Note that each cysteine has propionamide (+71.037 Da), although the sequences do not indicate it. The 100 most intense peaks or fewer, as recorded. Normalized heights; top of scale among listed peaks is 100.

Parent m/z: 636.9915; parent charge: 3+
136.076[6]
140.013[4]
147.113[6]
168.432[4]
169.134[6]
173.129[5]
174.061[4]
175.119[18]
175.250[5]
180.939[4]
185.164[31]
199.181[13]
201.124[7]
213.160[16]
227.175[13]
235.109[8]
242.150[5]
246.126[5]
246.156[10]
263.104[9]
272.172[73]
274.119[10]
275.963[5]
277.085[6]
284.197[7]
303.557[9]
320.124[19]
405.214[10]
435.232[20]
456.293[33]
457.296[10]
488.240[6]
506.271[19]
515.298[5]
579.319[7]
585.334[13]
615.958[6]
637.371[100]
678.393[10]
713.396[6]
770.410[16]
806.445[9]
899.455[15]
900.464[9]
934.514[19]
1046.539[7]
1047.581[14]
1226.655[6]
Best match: LVSWYTLM[Oxidation]EGQEPIAR
Certainty: confident, 99%
Modifications: oxidation on M8; Calculated monoisotopic mass: 1907.9451 Da; Error: +3.9 ppm; Matched intensity: 28%; Species: Bos taurus
Assigned peaks: 136.076 (imm Y) | 175.119 (y1) | 185.164 (a2) | 213.160 (b2) | 246.156 (y2) | 456.293 (y4) | 457.296 (y4 isotope) | 585.334 (y5) | 713.396 (y6) | 770.410 (y7) | 899.455 (y8) | 900.464 (y8 isotope)

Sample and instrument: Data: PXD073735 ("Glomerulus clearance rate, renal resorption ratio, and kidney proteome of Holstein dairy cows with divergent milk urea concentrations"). Sample source (organism): Bos taurus. Sample conditions: strain: German Holstein; material: kidney cortex and medulla; medium: total mixed ration, 15% crude protein. The protease here was trypsin. The instrument in this experiment was Q Exactive HF.